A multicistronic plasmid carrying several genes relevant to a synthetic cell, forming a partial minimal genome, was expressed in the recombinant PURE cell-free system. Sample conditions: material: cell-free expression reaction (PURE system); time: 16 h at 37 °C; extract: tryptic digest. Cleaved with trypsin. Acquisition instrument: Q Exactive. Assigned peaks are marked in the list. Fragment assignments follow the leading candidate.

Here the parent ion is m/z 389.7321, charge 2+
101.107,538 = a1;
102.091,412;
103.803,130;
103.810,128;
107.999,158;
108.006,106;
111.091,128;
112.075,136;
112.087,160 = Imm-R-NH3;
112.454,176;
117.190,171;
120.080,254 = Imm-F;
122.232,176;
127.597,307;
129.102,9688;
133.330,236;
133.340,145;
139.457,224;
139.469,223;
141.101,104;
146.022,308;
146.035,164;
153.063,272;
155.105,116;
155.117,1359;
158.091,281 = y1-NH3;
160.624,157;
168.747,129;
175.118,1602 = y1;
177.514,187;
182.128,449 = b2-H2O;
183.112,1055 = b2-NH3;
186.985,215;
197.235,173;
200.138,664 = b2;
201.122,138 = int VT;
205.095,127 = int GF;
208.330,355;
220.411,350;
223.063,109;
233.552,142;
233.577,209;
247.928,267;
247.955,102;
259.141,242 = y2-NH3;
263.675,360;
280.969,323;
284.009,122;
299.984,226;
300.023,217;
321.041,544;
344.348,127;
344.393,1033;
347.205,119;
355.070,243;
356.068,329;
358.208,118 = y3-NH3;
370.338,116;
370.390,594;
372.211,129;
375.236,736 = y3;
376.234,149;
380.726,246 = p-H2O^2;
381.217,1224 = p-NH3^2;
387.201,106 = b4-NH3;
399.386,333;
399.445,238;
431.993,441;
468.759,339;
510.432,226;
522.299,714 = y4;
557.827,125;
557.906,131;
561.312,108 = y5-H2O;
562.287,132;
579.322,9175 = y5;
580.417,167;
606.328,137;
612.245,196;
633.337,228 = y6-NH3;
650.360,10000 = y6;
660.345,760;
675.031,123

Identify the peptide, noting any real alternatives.
KAGFVTR, secure, 99%

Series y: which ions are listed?
y1, y3, y4, y5 and y6.

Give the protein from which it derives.
Small ribosomal subunit protein uS9 (rpsI, P0A7X5, Escherichia coli), residues 100 to 106.

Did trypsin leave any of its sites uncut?
Missed after K1; count 1.

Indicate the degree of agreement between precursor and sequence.
By calculation the m/z is 389.7321, which means an error of -0.1 ppm.